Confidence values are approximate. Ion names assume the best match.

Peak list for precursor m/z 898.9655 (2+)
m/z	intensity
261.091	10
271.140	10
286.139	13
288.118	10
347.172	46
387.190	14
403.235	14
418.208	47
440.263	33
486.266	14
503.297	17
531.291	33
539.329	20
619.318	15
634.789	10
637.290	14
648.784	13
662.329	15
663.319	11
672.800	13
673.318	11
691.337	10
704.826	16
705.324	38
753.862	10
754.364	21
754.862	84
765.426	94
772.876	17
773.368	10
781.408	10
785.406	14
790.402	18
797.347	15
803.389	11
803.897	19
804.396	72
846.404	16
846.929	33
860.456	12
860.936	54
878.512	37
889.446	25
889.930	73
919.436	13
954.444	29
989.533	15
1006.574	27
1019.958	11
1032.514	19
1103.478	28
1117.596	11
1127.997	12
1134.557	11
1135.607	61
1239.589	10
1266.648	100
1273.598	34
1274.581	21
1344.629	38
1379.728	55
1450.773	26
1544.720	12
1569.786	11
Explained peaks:
y4: 440.263
y5 +V: 539.329
y7 +PE: 765.426
y8 +L: 878.512
y9 +Q: 1006.574
y10 +E: 1135.607
y11 +M: 1266.648
y12 +L: 1379.728
y13 +A: 1450.773
b3 +FAQ: 347.172
b4 +A: 418.208
b5 +L: 531.291
b6 +M: 662.329
b8 +EQ: 919.436
b9 +L: 1032.514
y9-NH3: 989.533
y10-H2O: 1117.596
y14-NH3++: 781.408
b7-H2O: 773.368
a5: 503.297
int(ME): 261.091
int(AQA): 271.140
int(EVG): 286.139
int(PEVGHV): 619.318
Proposed sequence: FAQALMEQLPEVGHVK, probability 0.90
PTMs: none | Chemical formula: C81H129N21O23S | Calculated mass: 1795.9291 Da | Matched intensity: 45% | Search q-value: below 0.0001 | Source protein: FAD-dependent oxidoreductase (HNV28_32740, A0A7Y4IPQ3) | Order not shown by the fragments: F1-Q3, P10-E11, G13-K16

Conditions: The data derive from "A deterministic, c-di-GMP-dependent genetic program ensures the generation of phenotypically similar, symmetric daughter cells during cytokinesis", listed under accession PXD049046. The sample was taken from Myxococcus xanthus. The protease here was trypsin. These are HCD spectra acquired on Orbitrap Exploris 480.